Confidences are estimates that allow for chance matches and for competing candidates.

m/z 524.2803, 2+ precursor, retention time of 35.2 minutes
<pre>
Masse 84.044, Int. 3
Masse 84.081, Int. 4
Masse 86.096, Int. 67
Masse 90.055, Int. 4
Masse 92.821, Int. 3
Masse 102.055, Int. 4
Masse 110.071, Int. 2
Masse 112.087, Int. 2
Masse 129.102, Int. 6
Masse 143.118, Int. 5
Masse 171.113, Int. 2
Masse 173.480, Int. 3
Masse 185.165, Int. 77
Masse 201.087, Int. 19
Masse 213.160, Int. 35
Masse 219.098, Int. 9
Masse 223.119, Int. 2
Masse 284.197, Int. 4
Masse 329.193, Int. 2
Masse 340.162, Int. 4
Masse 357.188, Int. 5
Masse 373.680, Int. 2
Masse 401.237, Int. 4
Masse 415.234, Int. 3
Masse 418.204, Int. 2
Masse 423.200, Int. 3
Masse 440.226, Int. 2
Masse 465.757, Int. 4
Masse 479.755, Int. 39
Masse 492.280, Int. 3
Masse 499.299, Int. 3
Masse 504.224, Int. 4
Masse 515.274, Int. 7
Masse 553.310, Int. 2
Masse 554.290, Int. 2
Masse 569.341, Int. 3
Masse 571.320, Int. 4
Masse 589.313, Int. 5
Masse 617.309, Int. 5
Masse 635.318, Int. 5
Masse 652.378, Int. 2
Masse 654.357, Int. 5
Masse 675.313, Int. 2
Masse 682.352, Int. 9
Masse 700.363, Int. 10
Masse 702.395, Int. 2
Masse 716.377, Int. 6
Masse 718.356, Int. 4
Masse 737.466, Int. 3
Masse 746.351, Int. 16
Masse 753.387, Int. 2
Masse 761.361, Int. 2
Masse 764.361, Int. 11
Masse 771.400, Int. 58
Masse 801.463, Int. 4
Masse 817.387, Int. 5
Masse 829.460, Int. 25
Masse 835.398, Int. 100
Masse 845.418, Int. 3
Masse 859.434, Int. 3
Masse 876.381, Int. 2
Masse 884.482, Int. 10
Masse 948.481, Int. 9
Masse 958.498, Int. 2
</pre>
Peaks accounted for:
| m/z | ion |
|---|---|
| 84.044 | E-H2O immonium |
| 86.096 | L/I immonium |
| 90.055 | y1 |
| 102.055 | E immonium |
| 112.087 | R-NH3 immonium |
| 185.165 | a2 |
| 201.087 | y2-H2O |
| 213.160 | b2 |
| 219.098 | y2 |
| 284.197 | b3 |
| 357.188 | internal AER |
| 373.680 | y6-H2O++ |
| 415.234 | b7++ |
| 418.204 | y7++ |
| 479.755 | b8++ |
| 492.280 | parent-CH4SO++ |
| 504.224 | internal AERM[Oxidation] |
| 515.274 | parent-H2O++ |
| 569.341 | b5 |
| 571.320 | y5-CH4SO |
| 617.309 | y5-H2O |
| 635.318 | y5 |
| 652.378 | b6-CH4SO |
| 700.363 | y6-CH4SO |
| 716.377 | b6 |
| 746.351 | y6-H2O |
| 764.361 | y6 |
| 771.400 | y7-CH4SO |
| 801.463 | a7 |
| 817.387 | y7-H2O |
| 829.460 | b7 |
| 835.398 | y7 |
| 884.482 | y8-CH4SO |
| 948.481 | y8 |
| 958.498 | b8 |
Ranked matches:
* VIAERM[Oxidation]IEA, 0.99
PTMs: oxidation on M6
Precursor error: +2.9 ppm
Matched intensity: 86%
Protein's organism: Homo sapiens

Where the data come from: Sample species: Homo sapiens. Recorded for this sample: run type: fraction series; strain: SK-N-MC expressing HLA-A*02:01; material: cells; health: Ewing sarcoma; treatment: interferon gamma; dose: 100 IU/mL; time: 24 h; extract: HLA class I peptides (bb7.2 immunoprecipitation); fraction: 7. Prep note: protease digestion skipped. The instrument was Orbitrap Fusion, and the fragmentation method was HCD.